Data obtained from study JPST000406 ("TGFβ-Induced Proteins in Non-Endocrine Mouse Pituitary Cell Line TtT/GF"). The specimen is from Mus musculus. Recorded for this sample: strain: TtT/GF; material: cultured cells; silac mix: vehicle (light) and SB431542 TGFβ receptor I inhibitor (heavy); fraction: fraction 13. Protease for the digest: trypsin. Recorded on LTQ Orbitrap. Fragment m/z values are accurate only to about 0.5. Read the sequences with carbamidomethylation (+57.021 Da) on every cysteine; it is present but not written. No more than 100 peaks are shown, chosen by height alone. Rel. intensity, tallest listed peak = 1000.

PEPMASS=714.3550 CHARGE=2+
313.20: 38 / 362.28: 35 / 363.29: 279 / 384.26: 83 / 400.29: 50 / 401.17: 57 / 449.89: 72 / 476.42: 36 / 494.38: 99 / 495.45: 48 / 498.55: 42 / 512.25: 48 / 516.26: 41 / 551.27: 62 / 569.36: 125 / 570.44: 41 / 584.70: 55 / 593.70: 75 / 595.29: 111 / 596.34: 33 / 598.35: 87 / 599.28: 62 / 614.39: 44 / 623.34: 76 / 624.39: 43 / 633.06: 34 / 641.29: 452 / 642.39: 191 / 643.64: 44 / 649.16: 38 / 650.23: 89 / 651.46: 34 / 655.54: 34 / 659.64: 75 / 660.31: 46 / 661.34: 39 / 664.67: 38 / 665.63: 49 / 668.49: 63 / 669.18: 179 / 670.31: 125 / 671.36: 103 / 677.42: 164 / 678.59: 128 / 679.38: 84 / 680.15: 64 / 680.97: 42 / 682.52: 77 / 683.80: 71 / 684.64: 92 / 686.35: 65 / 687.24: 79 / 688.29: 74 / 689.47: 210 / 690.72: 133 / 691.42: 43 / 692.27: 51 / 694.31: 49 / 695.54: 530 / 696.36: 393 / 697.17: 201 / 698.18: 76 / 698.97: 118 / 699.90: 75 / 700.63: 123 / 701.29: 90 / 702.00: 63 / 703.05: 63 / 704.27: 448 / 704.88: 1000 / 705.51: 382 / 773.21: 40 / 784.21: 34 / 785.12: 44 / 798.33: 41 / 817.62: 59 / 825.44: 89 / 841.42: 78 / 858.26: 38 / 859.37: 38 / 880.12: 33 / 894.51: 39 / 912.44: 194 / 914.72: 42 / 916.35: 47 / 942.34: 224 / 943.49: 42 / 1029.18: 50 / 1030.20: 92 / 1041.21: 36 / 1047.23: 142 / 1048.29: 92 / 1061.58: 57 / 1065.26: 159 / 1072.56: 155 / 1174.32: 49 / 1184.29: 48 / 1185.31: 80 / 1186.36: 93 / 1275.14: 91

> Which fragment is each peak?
[(363.29, "y3 +PIK(+6.02)"), (494.38, "y4 +M"), (595.29, "y5 +T"), (825.44, "y7 +TE"), (912.44, "y8 +S"), (1072.56, "y9 +C"), (650.23, "y11(2+) +LN"), (516.26, "b5"), (704.27, "b7 +ST"), (1065.26, "b10 +ETM"), (894.51, "y8-18"), (641.29, "y11-18(2+)"), (686.35, "b7-18"), (687.24, "b7-17"), (916.35, "b9-18"), (704.88, "precursor-18(2+)"), (596.34, "y5 iso1")]

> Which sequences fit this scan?
  AGLNCSTETMPIK(+6.02) (99%)

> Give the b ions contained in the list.
b5, b7 and b10.